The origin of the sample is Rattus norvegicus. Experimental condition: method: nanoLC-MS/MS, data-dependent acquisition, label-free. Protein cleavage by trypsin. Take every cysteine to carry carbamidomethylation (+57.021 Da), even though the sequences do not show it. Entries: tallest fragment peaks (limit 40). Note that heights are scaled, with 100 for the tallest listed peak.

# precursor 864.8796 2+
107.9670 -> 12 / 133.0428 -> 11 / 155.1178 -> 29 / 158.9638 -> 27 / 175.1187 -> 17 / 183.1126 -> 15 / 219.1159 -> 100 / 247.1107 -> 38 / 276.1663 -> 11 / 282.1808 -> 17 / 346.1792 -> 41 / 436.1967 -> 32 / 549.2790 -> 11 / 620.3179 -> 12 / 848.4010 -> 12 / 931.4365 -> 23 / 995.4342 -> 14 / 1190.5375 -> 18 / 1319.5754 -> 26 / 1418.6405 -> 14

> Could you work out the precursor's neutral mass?
(m/z − 1.00728) × 2 = 1727.745 Da.

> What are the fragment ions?
y1 +R (175.1187), y2 +T (276.1663), y3 +C (436.1967), y4 +I (549.2790), y5 +A (620.3179), y7 +NN (848.4010), y8 +M(ox) (995.4342), b2 +M(ox)V (247.1107), b3 +V (346.1792), y8-CH4SO (931.4365), y10-CH4SO (1190.5375), y11-CH4SO (1319.5754), y12-CH4SO (1418.6405), b2-CH4SO (183.1126), b3-CH4SO (282.1808), a2 (219.1159), immonium C(cam) (133.0428)

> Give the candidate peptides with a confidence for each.
M(ox)VVECVM(ox)NNAICTR
Match confidence: 99%

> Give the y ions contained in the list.
y1, y2, y3, y4, y5, y7 and y8.

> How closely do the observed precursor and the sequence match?
The m/z should be 864.8804 in theory, so the error is -1.0 ppm.

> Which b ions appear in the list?
b2 and b3.

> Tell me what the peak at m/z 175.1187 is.
The m/z 175.1187 peak is y1, meaning the last residue (R), charge 1+.